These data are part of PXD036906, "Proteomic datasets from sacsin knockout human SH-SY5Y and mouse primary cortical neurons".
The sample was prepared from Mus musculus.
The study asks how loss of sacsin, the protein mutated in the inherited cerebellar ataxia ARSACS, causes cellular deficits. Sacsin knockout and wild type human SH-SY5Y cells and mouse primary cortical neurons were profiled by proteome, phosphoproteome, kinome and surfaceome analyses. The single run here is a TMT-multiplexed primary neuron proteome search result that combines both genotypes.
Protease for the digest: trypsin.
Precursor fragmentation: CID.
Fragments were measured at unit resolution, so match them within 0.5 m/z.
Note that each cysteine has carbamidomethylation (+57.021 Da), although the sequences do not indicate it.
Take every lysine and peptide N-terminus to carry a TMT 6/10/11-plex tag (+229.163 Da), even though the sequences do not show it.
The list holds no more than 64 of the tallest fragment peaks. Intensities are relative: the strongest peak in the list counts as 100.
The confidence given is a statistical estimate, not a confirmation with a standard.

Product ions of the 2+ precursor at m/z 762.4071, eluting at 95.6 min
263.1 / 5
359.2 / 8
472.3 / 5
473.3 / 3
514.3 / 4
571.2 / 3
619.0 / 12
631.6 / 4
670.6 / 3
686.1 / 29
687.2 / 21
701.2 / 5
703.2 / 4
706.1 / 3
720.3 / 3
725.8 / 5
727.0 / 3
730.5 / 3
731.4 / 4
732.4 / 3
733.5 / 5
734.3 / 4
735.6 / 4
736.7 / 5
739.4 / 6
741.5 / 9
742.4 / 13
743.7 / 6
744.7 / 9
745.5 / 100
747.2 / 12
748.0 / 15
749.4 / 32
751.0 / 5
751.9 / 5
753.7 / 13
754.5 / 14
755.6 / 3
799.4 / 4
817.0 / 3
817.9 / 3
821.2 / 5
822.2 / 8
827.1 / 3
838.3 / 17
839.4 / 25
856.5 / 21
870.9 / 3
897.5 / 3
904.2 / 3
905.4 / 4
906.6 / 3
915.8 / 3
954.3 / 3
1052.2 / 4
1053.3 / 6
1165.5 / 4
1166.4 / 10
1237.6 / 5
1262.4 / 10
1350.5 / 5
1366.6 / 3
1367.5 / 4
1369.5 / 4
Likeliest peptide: EIVDW(diox)FNALR (possible, 40%) or other (possible, 60%)
Peak identities: 838.3: y6 | 472.3: b2 | 571.2: b3 | 686.1: b4 | 904.2: b5